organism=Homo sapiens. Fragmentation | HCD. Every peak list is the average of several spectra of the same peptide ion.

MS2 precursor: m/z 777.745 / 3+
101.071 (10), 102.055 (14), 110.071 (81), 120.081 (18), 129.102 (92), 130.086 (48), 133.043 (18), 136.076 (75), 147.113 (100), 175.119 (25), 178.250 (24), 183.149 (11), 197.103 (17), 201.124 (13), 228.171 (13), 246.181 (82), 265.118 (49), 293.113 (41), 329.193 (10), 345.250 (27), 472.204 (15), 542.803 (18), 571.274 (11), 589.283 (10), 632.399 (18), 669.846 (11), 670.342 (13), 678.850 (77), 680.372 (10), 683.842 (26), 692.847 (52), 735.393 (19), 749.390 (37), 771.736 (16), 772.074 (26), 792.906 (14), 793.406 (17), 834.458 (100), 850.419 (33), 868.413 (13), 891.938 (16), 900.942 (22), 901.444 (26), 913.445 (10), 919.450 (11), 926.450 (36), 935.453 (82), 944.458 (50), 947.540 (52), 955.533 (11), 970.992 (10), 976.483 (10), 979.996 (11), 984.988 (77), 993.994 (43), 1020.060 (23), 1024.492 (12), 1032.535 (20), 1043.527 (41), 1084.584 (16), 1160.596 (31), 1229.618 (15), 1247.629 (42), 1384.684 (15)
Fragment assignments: 147.113 y1, 246.181 y2, 345.250 y3, 632.399 y6, 834.458 y8, 947.540 y9, 542.803 y10++, 955.533 y17++, 1020.060 y18++, 680.372 y18+++, 293.113 b2, 919.450 b7, 1032.535 b8, 1160.596 b9, 1247.629 b10, 1384.684 b11, 692.847 b11++, 749.390 b12++, 792.906 b13++, 850.419 b14++, 900.942 b15++, 944.458 b16++, 993.994 b17++, 1043.527 b18++, 129.102 y1-H2O, 130.086 y1-NH3, 228.171 y2-H2O, 901.444 b7-H2O, 1229.618 b10-H2O, 683.842 b11-H2O++, 891.938 b15-H2O++, 935.453 b16-H2O++, 984.988 b17-H2O++, 265.118 a2, 771.736 p-H2O+++, 772.074 p-NH3+++, 201.124 int(IS), 101.071 Q immonium, 102.055 E immonium, 110.071 H immonium, 136.076 Y immonium, 793.406 b13++ isotope
Best match: YEEEIRVLQSHISDTSVVVK
Match probability: 0.99
Mods: none
Elemental formula: C102H167N27O35
Calculated mass: 2330.2118 Da